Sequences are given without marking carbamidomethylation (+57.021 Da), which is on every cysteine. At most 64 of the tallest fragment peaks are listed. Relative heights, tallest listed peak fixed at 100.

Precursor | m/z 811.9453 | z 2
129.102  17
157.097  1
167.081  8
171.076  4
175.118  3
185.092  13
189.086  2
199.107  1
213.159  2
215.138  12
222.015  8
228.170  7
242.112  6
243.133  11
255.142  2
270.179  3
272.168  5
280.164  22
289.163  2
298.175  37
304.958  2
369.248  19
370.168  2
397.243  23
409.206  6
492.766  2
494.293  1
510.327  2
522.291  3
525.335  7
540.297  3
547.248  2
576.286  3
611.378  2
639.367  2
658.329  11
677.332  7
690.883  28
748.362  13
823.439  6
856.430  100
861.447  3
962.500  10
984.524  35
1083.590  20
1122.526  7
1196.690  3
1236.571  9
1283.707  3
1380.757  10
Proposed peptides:
  LEPSLVKPTPGMTPR (confidence 99%)
Calculated monoisotopic mass: 1621.8862 Da
Precursor mass error: -6.2 ppm
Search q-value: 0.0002
Protein: Borealin (Cdca8, Q8BHX3)
Organism: Mus musculus
Measured neutral mass: 1621.876 Da
Fragment ions:
157.097: int. PS-CO
167.081: int. PS-H2O
175.118: y1
185.092: int. PS
199.107: int. PT
213.159: int. LV
215.138: a2
228.170: int. VK
243.133: b2
255.142: y2-NH3
272.168: y2
280.164: int. PSL-H2O
298.175: int. PSL
397.243: int. PSLV
409.206: b4-H2O
492.766: y9++
522.291: b5-H2O
525.335: int. PSLVK
540.297: b5
639.367: b6
658.329: y6
690.883: y13++
856.430: y8
984.524: y9
1083.590: y10
1283.707: y12
1380.757: y13
Likely also present: TSAQNCTLATTWNR (2+), giving b2 189.086, y2 289.163, y4 576.286, y5 677.332, y7 861.447, y8 962.500, y9 1122.526, y10 1236.571

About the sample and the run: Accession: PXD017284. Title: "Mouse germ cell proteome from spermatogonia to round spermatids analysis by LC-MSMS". Source species: Mus musculus. Conditions of this sample: material: male germ cells; fraction: fraction 4. Enzyme: trypsin. Recorded with HCD fragmentation (instrument: Q Exactive HF).